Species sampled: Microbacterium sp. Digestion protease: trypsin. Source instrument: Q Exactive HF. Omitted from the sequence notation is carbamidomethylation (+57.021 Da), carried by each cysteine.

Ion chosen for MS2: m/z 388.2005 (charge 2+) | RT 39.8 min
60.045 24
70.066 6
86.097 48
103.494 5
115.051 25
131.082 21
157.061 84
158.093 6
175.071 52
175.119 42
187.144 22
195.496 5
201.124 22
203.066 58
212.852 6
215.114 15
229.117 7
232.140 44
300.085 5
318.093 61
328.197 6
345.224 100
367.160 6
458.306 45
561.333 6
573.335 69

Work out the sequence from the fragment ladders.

Charge 2+ and m/z 388.2005 put the neutral mass of the precursor at 774.386 Da.

Series: y; read from: C-terminus; start: water plus a proton (19.018):
y1 175.119: +156.101 = R
y2 232.140: +57.021 = G
y3 345.224: +113.084 = L/I
y4 458.306: +113.082 = L/I
y5 573.335: +115.029 = D
The whole peptide (MH+) lies 202.06 above the last y ion, matching a gap that fits A + M, or D + S (order open)

b series (read from the N-terminus; start 1.007, a proton):
b2 203.066: +202.059 = a gap that fits A + M, or D + S (order open)
b3 318.093: +115.027 = D

From these steps alone: (202.059 Da)DLLGR. L stands for leucine or isoleucine, which have the same mass.

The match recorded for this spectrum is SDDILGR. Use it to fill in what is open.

SD weighs 202.059, for the gap of 202.059.
Total: 774.387 Da calculated, 774.386 Da from the precursor.

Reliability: confident, 99%
Identified fragments: 175.119 -> y1 | 232.140 -> y2 | 345.224 -> y3 | 458.306 -> y4 | 573.335 -> y5 | 203.066 -> b2 | 318.093 -> b3 | 158.093 -> y1-NH3 | 215.114 -> y2-NH3 | 328.197 -> y3-NH3 | 300.085 -> b3-H2O | 60.045 -> a1 | 175.071 -> a2 | 201.124 -> internal DI-CO | 229.117 -> internal DI | 86.097 -> immonium L/I